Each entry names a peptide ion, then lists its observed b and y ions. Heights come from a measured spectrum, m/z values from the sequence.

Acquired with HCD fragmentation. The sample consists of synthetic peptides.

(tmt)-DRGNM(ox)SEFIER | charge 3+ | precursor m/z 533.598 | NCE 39
175.119 999 y1
251.153 110 b2++
279.664 40 b3++
282.661 30 y4++
304.162 180 y2
336.685 100 b4++
345.197 110 b1
347.182 20 y5++
390.698 90 y6++
410.203 20 b5++
417.246 270 y3
453.719 50 b6++
518.240 330 b7++
558.320 40 b3
564.314 589 y4
591.774 310 b8++
648.316 110 b9++
672.363 40 b4
693.357 380 y5
712.838 100 b10++
780.389 300 y6
1035.473 30 b7

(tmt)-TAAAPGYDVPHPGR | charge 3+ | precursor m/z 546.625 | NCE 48
175.119 300 y1
232.140 50 y2
233.630 90 y4++
282.156 40 y5++
329.193 839 y3
331.218 220 b1
402.255 539 b2
466.252 120 y4
473.292 999 b3
544.329 659 b4
563.305 390 y5
641.382 20 b5
662.373 90 y6
698.403 110 b6
777.400 30 y7
976.494 40 b8
997.485 10 y9

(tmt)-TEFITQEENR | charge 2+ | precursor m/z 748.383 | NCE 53
175.119 490 y1
289.162 300 y2
331.218 400 b1
418.204 60 y3
460.260 999 b2
547.247 20 y4
607.329 410 b3
720.413 70 b4
821.461 10 b5

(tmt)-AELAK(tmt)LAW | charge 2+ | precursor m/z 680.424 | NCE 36
205.097 50 y1
276.134 30 y2
301.207 260 b1
430.250 629 b2
486.318 879 b5++
542.860 909 b6++
543.334 599 b3
578.379 999 b7++
614.371 430 b4
746.476 220 y4
817.513 440 y5
930.597 470 y6
971.629 70 b5
1059.640 260 y7